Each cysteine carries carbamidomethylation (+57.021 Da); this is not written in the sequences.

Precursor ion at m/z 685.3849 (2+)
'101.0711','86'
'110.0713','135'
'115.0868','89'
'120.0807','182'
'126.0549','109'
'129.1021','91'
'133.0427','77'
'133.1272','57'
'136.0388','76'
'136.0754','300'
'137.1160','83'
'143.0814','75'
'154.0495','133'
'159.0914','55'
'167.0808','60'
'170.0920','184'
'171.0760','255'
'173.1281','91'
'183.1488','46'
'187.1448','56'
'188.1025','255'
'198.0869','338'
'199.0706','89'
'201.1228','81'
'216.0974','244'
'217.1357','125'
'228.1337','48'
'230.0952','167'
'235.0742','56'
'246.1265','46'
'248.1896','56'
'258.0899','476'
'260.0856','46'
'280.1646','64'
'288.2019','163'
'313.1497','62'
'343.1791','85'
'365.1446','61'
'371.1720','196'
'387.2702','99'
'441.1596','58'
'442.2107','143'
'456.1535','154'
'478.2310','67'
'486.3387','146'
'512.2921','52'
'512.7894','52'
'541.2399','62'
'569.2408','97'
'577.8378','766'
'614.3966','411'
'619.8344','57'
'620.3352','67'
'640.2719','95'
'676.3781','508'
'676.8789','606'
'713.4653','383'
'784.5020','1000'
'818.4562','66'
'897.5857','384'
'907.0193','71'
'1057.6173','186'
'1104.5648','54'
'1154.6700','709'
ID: QSPCIAVQVVRI, high, 99%
PTMs: only the fixed ones
Precursor mass error: +0.4 ppm
Intensity explained: 72%
Backbone bonds with an ion: 10 of 11
Protein: DNA polymerase alpha subunit B (POLA2, Q14181)
Position in protein: 587-598
Protein's organism: Homo sapiens
Neutral mass: 1368.755 Da
Residues whose order the peaks leave open: Q1-S2
Explained peaks: 101.0711 a1+, 133.0427 imm C(cam), 188.1025 a2+, 198.0869 b2-H2O+, 199.0706 b2-NH3+, 216.0974 b2+, 228.1337 int(VQ), 230.0952 int(PC-CO), 258.0899 int(PC), 288.2019 y2+, 313.1497 b3+, 371.1720 int(PCI), 387.2702 y3+, 442.2107 int(PCIA), 456.1535 b4-NH3+, 486.3387 y4+, 569.2408 b5-NH3+, 577.8378 y10++, 614.3966 y5+, 619.8344 b11++, 620.3352 b11++ 13C, 640.2719 b6-NH3+, 676.3781 prec-H2O++, 676.8789 prec-H2O++ 13C, 713.4653 y6+, 784.5020 y7+, 897.5857 y8+, 1057.6173 y9+, 1154.6700 y10+

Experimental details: The sample derives from Homo sapiens. Sample conditions: extract: whole proteome; method: triplex SILAC (light/medium/heavy), basic reversed-phase fractionation, Q Exactive; silac mix: light lenalidomide 1 uM, medium lenalidomide 10 uM, heavy DMSO; fraction: 10. The technique used to fragment the peptides was HCD.